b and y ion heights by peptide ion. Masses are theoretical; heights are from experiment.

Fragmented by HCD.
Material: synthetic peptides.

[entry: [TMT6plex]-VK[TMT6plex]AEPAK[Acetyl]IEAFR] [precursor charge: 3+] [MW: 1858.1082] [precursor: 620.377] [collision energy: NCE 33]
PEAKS
175.119/170 [y1]
322.187/10 [y2]
329.239/70 [b1]
343.752/80 [b2++]
379.270/120 [b3++]
393.224/200 [y3]
443.792/999 [b4++]
487.277/90 [y8++]
492.318/60 [b5++]
522.267/80 [y4]
527.837/150 [b6++]
612.889/549 [b7++]
635.351/120 [y5]
669.431/160 [b8++]
733.953/270 [b9++]
757.534/10 [b3]
765.946/140 [y11++]
769.471/120 [b10++]
805.457/60 [y6]
843.006/60 [b11++]
876.494/40 [y7]
886.576/80 [b4]
973.547/410 [y8]
1054.666/20 [b6]
1102.589/20 [y9]
1173.626/40 [y10]

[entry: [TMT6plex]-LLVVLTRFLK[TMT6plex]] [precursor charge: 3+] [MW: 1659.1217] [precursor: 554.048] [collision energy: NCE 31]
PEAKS
343.254/375 [b1]
376.276/999 [y1]
456.338/187 [b2]
489.360/562 [y2]
512.858/624 [b7++]
553.368/624 [y7++]
555.407/562 [b3]
586.392/187 [b8++]
602.903/375 [y8++]
636.428/937 [y3]
642.934/187 [b9++]
654.475/749 [b4]
659.445/749 [y9++]
767.559/375 [b5]

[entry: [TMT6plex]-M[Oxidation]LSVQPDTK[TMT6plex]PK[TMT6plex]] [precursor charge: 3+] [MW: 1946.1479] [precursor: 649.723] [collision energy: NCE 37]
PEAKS
376.276/45 [y1]
377.206/91 [b1]
415.797/68 [y3++]
466.321/999 [y4++]
473.328/522 [y2]
490.290/23 [b2]
572.361/295 [y6++]
577.322/45 [b3]
636.390/45 [y7++]
676.390/45 [b4]
685.924/68 [y8++]
729.440/91 [y9++]
737.921/23 [b9++]
785.982/68 [y10++]
804.449/45 [b5]
931.634/45 [y4]
1016.528/45 [b7]
1143.714/136 [y6]

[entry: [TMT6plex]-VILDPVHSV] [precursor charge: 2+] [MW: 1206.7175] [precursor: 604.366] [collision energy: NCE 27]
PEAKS
205.118/30 [y2]
329.239/50 [b1]
342.177/689 [y3]
441.246/10 [y4]
442.323/30 [b2]
502.311/999 [b7++]
538.298/460 [y5]
545.827/579 [b8++]
555.407/30 [b3]
670.434/639 [b4]
767.486/30 [b5]
866.555/430 [b6]
879.493/10 [y8]

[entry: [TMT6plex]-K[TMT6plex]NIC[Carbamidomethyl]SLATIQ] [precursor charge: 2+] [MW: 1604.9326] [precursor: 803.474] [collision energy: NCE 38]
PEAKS
147.076/509 [y1]
260.160/200 [y2]
531.312/559 [b5++]
587.428/130 [b1]
587.855/719 [b6++]
623.373/999 [b7++]
673.897/559 [b8++]
701.471/60 [b2]
730.439/70 [b9++]
814.555/140 [b3]
974.586/40 [b4]
1061.618/60 [b5]
1174.702/90 [b6]
1245.739/100 [b7]
1346.787/50 [b8]

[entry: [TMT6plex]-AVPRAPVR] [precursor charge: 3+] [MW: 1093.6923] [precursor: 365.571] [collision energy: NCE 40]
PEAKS
175.119/999 [y1]
186.124/50 [y3++]
274.187/80 [y2]
301.207/679 [b1]
327.218/390 [b4++]
348.219/80 [y6++]
362.737/50 [b5++]
371.240/230 [y3]
397.753/40 [y7++]
400.276/529 [b2]
442.277/230 [y4]